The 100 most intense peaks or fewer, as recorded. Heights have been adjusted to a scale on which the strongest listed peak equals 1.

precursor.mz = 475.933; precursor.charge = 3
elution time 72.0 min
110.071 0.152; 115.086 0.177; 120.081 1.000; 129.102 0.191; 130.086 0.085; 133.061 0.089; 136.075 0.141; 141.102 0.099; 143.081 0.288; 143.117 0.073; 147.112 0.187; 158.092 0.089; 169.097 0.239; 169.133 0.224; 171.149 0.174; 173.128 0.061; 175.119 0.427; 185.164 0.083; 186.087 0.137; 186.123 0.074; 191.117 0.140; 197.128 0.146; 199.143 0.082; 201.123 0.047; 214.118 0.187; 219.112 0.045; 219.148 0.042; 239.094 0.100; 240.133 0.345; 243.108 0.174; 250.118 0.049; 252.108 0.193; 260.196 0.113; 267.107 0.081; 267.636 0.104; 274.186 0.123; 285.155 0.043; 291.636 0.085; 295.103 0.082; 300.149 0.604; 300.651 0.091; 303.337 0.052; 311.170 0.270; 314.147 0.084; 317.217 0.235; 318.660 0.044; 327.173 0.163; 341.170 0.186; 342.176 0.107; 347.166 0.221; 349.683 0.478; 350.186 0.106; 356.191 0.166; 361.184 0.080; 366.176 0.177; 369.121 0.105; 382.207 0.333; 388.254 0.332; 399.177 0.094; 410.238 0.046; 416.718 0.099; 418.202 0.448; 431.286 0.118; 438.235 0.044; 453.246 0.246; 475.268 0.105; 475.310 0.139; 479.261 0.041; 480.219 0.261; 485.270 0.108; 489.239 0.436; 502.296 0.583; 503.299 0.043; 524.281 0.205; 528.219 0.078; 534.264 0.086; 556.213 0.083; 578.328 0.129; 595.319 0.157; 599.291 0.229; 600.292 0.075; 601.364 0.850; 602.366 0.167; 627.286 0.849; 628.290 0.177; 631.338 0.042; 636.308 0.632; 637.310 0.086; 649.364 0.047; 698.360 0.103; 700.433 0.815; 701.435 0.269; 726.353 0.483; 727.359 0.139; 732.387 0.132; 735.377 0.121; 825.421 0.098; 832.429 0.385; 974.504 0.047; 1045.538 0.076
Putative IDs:
1) VEHNFVVVNAGLK (prob. 0.99)
Modifications: none; Chemical formula: C65H104N18O18; Monoisotopic mass: 1424.7776 Da; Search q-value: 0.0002; Residues the ladder does not order: V1-H3
Marked peaks: 110.071 immonium H; 120.081 immonium F; 129.102 y1-H2O+; 130.086 y1-NH3+; 147.112 y1+; 201.123 a2+; 243.108 NAG internal; 260.196 y2+; 285.155 VNA internal; 314.147 b5++; 317.217 y3+; 342.176 VNAG internal; 356.191 NAGL internal; 361.184 NFV internal; 366.176 b3+; 388.254 y4+; 399.177 HNF internal; 480.219 b4+; 485.270 y5-NH3+; 502.296 y5+; 503.299 y5+ isotope; 528.219 EHNF internal; 599.291 a5+; 600.292 a5+ isotope; 601.364 y6+; 602.366 y6+ isotope; 627.286 b5+; 628.290 b5+ isotope; 631.338 b12-H2O++; 698.360 a6+; 700.433 y7+; 701.435 y7+ isotope; 726.353 b6+; 727.359 b6+ isotope; 825.421 b7+
Likely also present: AAAPAAAAPVFAAGDR (3+, m/z 476.25): 143.081 b2+; 175.119 y1+; 214.118 b3+; 311.170 b4+; 347.166 y3+; 382.207 b5+; 418.202 y4+; 453.246 b6+; 489.239 y5+; 524.281 b7+; 595.319 b8+; 636.308 y6+; 735.377 y7+; 832.429 y8+; 974.504 y10+; 1045.538 y11+

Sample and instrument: The protease here was trypsin. Run on Q Exactive HF.